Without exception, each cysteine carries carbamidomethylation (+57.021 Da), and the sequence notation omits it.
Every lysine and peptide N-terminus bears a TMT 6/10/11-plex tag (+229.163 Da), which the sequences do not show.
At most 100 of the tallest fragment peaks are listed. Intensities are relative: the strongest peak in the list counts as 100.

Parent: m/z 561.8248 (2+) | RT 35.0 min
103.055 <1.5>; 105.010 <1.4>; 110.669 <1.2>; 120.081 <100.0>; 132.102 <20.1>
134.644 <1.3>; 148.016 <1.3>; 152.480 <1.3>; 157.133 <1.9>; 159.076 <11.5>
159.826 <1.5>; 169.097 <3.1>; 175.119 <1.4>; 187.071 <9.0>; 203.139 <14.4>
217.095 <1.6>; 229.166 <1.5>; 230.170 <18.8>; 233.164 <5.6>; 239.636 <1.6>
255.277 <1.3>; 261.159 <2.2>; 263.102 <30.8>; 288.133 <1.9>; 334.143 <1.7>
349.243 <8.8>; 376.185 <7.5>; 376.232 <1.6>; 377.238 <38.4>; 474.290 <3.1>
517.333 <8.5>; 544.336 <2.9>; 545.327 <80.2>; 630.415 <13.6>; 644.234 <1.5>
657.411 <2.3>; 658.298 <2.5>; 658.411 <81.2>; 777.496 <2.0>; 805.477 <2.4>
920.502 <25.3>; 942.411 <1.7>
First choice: FPALFDAL - secure
PTMs: only the fixed ones
Molecular formula: C53[13C]4H84N9[15N]O13
Theoretical neutral mass: 1121.6324 Da
Precursor mass error: +2.4 ppm
Matched intensity: 93%
Measured neutral mass: 1121.635 Da
Termini: one end was not made by the enzyme
Residues the ladder does not order: none
Marked peaks:
- 120.081: imm. F
- 658.411: b4
- 545.327: b3
- 377.238: b1
- 263.102: int FD
- 920.502: b6
- 132.102: y1
- 230.170: cleaved tag
- 203.139: y2
- 630.415: a4
- 159.076: int DA-CO
- 187.071: int DA
- 349.243: a1
- 517.333: a3
- 376.185: int LFD
- 233.164: int LF-CO
- 474.290: b2
- 169.097: int PA
- 805.477: b5
- 261.159: int LF

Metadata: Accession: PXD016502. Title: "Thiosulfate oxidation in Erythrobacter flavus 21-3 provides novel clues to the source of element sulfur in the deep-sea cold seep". This sample is of Qipengyuania flava origin. Conditions of this sample: strain: 21-3; genome: CP032228; material: cells; genotype: wild type; medium: 2216E marine broth in artificial seawater. Enzyme: trypsin. Acquired on Q Exactive Plus with HCD.